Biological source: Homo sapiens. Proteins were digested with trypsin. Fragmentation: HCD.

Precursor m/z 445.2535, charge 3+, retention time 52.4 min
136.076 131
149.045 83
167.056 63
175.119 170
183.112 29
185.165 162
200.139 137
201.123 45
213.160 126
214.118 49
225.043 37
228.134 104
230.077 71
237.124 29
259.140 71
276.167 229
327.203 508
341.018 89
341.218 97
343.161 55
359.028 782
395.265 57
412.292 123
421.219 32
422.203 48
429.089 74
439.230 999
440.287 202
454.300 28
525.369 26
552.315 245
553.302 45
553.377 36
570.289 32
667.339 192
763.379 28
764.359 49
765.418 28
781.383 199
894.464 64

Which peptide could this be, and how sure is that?
IVNLLNDLYTR
How sure: very high, 99%
Runners-up: none in contention

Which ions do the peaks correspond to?
- imm. Y, 136.076
- y1, 175.119
- a2, 185.165
- internal NL-CO, 200.139
- b2, 213.160
- internal VN, 214.118
- internal NL, 228.134
- internal ND, 230.077
- y2-NH3, 259.140
- y2, 276.167
- b3, 327.203
- internal NLL, 341.218
- internal LND, 343.161
- a4, 412.292
- y3-H2O, 421.219
- y3-NH3, 422.203
- y3, 439.230
- b4, 440.287
- y4, 552.315
- y5, 667.339
- y6-H2O, 763.379
- y6-NH3, 764.359
- b7-NH3, 765.418
- y6, 781.383
- y7, 894.464

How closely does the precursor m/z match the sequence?
Since the calculated m/z is 445.2540, the error works out to -1.1 ppm.

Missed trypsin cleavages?
No missed cleavages.

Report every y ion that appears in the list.
y1, y2, y3, y4, y5, y6 and y7.